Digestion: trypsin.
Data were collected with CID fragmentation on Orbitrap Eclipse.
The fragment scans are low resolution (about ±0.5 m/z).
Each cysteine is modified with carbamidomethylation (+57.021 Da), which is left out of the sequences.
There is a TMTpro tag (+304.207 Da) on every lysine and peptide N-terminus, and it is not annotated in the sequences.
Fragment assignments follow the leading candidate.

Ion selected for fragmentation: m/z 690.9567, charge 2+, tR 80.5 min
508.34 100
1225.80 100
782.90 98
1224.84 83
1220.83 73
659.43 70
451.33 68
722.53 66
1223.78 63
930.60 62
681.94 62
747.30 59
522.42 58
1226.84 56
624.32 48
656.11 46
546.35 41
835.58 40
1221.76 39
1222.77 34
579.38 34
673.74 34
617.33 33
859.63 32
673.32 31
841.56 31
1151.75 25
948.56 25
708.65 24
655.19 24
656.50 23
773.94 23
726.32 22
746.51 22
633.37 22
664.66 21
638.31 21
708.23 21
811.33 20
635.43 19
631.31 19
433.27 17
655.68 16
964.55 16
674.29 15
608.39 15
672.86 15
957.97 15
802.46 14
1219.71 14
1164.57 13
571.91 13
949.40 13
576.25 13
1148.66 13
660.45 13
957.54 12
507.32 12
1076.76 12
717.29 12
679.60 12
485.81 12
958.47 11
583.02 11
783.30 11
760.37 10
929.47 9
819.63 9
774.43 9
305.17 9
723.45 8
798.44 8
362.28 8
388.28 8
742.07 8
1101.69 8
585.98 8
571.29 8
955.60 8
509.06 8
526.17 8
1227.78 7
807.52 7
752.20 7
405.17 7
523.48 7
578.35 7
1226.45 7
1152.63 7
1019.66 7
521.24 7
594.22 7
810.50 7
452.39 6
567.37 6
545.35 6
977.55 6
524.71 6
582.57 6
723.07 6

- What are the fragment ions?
  b1 362.28; a2 405.17; b2 433.27; y1 451.33; y1 13C 452.39; y2 522.42; y2 13C 523.48; b3 546.35; y3 635.43; b4 659.43; b4 13C 660.45; parent-H2O²⁺ 681.94; y4 722.53; b5 746.51; y5 835.58; b6-H2O 841.56; b6 859.63; b7 930.60; y6 948.56; y6 13C 949.40; y7 1019.66

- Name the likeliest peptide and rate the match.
  GALLSLAK
ID confidence: almost certain

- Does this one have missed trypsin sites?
  None.

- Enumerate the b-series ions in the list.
  b1, b2, b3, b4, b5, b6 and b7.

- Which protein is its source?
  Putative DNA-binding protein (KY5_4436, A0A291QD93), residues 76 to 83.

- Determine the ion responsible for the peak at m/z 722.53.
  m/z: 722.53 | Ion: y4 | Description: the last 4 residues (SLAK), charge 1+